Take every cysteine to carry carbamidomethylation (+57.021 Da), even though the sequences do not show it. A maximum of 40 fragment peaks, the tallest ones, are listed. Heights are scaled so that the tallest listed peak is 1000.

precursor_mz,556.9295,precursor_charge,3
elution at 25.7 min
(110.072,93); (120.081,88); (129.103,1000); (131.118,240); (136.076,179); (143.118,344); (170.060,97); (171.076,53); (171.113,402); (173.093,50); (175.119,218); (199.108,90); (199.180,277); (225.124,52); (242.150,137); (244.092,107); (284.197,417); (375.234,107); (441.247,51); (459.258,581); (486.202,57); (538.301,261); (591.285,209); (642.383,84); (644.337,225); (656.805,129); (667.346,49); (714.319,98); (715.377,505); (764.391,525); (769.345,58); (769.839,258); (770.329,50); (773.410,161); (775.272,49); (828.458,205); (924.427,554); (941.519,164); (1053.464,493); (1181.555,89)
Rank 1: IQDMKECPEYTVR
Estimated probability: 99%
Calculated monoisotopic mass: 1667.7647 Da
Error: +1.2 ppm
Matched intensity: 39%
Protein match: Tyrosine-protein phosphatase non-receptor type 7 (PTPN7, P35236)
Residues: 222-234
Protein's organism: Homo sapiens
Precursor neutral mass: 1667.767 Da
Peak annotations:
924.427  y7
764.391  y6
1053.464  y8
538.301  y4
769.839  y12-NH3^2+
175.119  y1
591.285  y9^2+
136.076  imm Y
242.150  b2
656.805  y10^2+
375.234  y3
714.319  y11^2+
1181.555  y9
769.345  y12-H2O^2+
225.124  b2-NH3
667.346  y5

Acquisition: Derived from Homo sapiens. Cytoplasmic protein fraction of PBMCs, tryptic digest, shotgun LC-MS/MS on a Q Exactive. Sample conditions: material: peripheral blood mononuclear cells; treatment: inflammatory stimulation plus dexamethasone; extract: cytoplasmic proteins. The proteins underwent trypsin digestion. Fragmentation was done with HCD.